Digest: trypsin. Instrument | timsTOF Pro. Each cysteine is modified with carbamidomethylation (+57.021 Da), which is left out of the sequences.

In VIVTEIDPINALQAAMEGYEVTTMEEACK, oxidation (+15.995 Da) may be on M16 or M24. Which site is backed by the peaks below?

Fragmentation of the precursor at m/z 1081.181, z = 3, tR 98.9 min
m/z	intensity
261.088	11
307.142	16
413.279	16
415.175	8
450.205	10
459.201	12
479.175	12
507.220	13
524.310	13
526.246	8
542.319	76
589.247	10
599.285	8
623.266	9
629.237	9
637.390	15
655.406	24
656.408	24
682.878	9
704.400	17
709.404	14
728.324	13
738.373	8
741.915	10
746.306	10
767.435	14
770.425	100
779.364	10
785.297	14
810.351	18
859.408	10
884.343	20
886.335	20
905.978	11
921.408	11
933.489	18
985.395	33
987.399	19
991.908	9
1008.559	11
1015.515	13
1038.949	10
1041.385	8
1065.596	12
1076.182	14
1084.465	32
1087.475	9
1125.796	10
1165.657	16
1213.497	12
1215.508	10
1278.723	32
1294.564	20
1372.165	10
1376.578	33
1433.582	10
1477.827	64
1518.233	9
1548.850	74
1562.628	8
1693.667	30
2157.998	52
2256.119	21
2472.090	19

The modification resides on M24; written in full, VIVTEIDPINALQAAMEGYEVTTM(ox)EEACK. Putting the modification on M24 matches y8+ at 985.395, y9+ at 1084.465 and y11+ at 1376.578; putting it on M16 does not.

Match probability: 99%
Fragment matches:
ion	m/z
internal ME	261.088
y2+	307.142
b4+	413.279
internal EGYE	479.175
y4+	507.220
b5-H2O+	524.310
b5+	542.319
b6-H2O+	637.390
b6+	655.406
b7+	770.425
y7+	884.343
y8+	985.395
y18++	1038.949
y9+	1084.465
b11+	1165.657
y10+	1213.497
b12+	1278.723
y11+	1376.578
y12+	1433.582
b14+	1477.827
b15+	1548.850
y13+	1562.628
y14+	1693.667
y22+	2472.090